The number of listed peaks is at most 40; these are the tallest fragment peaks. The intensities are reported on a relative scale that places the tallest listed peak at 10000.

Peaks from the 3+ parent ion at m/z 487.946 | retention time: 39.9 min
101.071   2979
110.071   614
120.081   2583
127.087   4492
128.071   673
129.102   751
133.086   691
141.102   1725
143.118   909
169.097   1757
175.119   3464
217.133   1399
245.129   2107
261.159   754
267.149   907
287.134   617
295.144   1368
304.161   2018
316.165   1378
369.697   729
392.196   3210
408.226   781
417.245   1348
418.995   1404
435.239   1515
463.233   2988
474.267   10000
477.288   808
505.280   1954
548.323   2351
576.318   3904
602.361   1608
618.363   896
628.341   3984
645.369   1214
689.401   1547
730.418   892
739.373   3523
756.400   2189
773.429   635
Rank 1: APFFIIQK[+43.0058]GLER - 90%
Chemical formula: C69H108N18O17
Theoretical neutral mass: 1460.8140 Da
Backbone bonds with an ion: 10 of 11
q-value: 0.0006
Protein: 3-oxoacyl-[acyl-carrier protein] reductase (SCO6282, Q93S07)
Residues: 134-145
Species: Streptomyces coelicolor
Precursor neutral mass: 1460.816 Da
Residues the ladder does not order: A1-P2
Peak labels:
474.27 y4
628.34 y5-17
576.32 b5
175.12 y1
392.20 int. PFF
463.23 b4
101.07 Imm-Q
120.08 Imm-F
548.32 a5
756.40 y6-17
245.13 int. PF
304.16 y2
505.28 int. PFFI
169.10 b2
141.10 a2
689.40 b6
435.24 a4
217.13 int. PF-28
316.17 b3
295.14 int. FF
417.25 y3
645.37 y5
267.15 int. FF-28
618.36 int. PFFII
408.23 int. FFI
261.16 int. FI
773.43 y6
287.13 y2-17

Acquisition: The analysed material came from Streptomyces coelicolor. Sample conditions: strain: M145; material: mycelium cells; medium: TSB with 50 mM glucose; time: log phase, 2 days. The digest was prepared with trypsin. Mass spectrometer: Q Exactive HF-X. Fragmentation method: HCD.